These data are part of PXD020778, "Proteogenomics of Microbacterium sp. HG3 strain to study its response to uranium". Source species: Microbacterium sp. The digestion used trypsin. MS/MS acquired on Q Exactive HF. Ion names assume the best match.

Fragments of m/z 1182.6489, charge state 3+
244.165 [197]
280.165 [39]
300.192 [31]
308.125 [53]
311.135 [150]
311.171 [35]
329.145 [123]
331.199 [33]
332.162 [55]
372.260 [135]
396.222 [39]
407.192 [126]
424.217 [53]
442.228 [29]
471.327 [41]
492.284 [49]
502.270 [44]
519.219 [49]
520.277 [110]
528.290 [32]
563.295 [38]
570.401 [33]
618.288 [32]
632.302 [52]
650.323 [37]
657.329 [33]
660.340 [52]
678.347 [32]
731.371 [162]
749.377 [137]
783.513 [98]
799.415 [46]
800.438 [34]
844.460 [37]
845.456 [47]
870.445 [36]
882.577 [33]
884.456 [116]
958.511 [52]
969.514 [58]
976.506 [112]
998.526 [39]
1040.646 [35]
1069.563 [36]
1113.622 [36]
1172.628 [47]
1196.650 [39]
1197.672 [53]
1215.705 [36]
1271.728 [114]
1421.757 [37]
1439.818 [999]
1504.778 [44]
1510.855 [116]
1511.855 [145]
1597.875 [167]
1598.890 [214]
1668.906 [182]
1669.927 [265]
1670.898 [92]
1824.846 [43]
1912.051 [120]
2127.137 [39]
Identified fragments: y2 at 244.165; y3 at 372.260; y4 at 471.327; y5 at 570.401; y8 at 783.513; y9 at 882.577; y11 at 1040.646; y14 at 1271.728; y16 at 1439.818; y17 at 1510.855; y18 at 1597.875; y19 at 1668.906; y22 at 1912.051; b3 at 300.192; b5 at 520.277; b7 at 678.347; b8 at 749.377; b10 at 976.506; b12 at 1172.628; y13-NH3 at 1197.672; b5-H2O at 502.270; b7-H2O at 660.340; b8-H2O at 731.371; b9-H2O at 844.460; b10-H2O at 958.511; b15-NH3 at 1504.778; a5 at 492.284; internal-SGY at 308.125; internal-NPV at 311.171; internal-ALNP at 396.222; y17 13C at 1511.855; y18 13C at 1598.890
Hits: {"VLSGYGTALNPVTFTIGSVASAPAGSSGTVAAAVVKPK": 0.99}
Chemical formula: C159H261N41O50; Backbone bonds with an ion: 19 of 37; Measured neutral mass: 3544.925 Da; Residues the ladder does not order: V1-S3, G4-Y5, G6-T7, L9-N10, P11-V12, T13-I16, G17-V19, P23-A24, G25-S27, G28-T29, P37-K38